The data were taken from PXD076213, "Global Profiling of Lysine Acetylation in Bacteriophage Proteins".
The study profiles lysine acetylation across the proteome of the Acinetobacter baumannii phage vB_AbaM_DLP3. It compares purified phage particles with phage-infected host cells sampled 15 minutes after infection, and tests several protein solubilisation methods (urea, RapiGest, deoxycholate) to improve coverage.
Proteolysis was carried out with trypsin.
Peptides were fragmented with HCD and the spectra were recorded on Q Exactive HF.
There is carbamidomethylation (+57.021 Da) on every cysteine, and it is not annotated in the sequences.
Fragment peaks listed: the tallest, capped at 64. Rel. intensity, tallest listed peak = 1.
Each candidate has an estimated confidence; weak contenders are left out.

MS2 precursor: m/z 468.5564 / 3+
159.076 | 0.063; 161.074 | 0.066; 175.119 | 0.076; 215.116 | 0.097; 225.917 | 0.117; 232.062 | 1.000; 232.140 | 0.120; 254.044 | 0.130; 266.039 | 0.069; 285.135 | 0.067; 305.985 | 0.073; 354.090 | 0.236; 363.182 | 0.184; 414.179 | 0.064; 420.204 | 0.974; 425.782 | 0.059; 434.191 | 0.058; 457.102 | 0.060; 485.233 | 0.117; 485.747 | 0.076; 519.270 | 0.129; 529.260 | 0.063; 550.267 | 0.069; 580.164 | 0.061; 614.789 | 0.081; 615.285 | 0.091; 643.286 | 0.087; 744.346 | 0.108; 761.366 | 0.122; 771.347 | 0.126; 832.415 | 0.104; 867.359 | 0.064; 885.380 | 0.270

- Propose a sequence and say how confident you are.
  GTEFHAGANVGMGR
Confidence: high, 99%

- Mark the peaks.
  y1 +R at 175.119; y2 +G at 232.140; y3 +M at 363.182; y4 +G at 420.204; y5 +V at 519.270; y8 +GAN at 761.366; y9 +A at 832.415; y10++ +H at 485.233; b2 +GT at 159.076; b6 at 643.286; b8 +GA at 771.347; b9 +N at 885.380; y2-NH3 at 215.116; y8-NH3 at 744.346; y11-NH3++ at 550.267; y12-NH3++ at 614.789; b9-H2O at 867.359; b9-H2O++ at 434.191; a6 at 615.285; FH internal at 285.135; EFH internal at 414.179

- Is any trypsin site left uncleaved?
  Zero.

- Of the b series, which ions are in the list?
  b2, b6, b8 and b9.